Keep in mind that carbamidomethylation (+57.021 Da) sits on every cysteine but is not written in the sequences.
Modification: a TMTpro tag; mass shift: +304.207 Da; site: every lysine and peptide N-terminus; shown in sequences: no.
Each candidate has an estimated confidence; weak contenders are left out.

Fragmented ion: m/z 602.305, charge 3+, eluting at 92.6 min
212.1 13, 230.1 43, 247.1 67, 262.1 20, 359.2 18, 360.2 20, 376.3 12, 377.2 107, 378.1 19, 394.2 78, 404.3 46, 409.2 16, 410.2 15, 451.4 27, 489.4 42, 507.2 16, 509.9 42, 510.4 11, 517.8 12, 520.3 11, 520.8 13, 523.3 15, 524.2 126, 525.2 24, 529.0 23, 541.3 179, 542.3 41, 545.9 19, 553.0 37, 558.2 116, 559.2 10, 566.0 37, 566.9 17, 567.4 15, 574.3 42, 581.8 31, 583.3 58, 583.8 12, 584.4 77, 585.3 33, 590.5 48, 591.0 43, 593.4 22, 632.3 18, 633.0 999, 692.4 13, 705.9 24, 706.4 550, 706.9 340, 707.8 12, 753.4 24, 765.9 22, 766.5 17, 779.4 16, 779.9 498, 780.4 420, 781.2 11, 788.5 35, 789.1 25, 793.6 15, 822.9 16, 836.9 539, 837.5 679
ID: VFSDQHFVFFNN - 99%
Modified residues: only the fixed ones | Calculated monoisotopic mass: 1803.8905 Da | Intensity explained: 59% | Backbone bonds with an ion: 9 of 11 | Protein: Tellurium resistance protein TerD (KY5_3687, A0A291QB67) | Protein positions: 54-65 | Taxon: Streptomyces formicae | Order not shown by the fragments: F2-S3, Q5-H6
Annotation:
mz,ion
633.0,b8++
706.4,b9++
836.9,b11++
779.9,b10++
541.3,y4
524.2,y4-NH3
377.2,y3-NH3 or b4++
394.2,y3
584.4,y9++
247.1,y2
583.3,b7++
404.3,b1
230.1,y2-NH3
509.9,b6++
542.3,y4 isotope
753.4,b4
525.2,y4-NH3 isotope

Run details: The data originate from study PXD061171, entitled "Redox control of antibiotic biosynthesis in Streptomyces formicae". Source organism: Streptomyces formicae. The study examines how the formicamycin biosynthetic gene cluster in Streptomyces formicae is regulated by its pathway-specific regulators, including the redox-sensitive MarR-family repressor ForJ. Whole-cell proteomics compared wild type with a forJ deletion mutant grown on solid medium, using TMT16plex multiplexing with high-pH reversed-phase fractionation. Proteins were digested with trypsin. Which instrument and fragmentation? Orbitrap Eclipse and CID. Fragment m/z values are accurate only to about 0.5.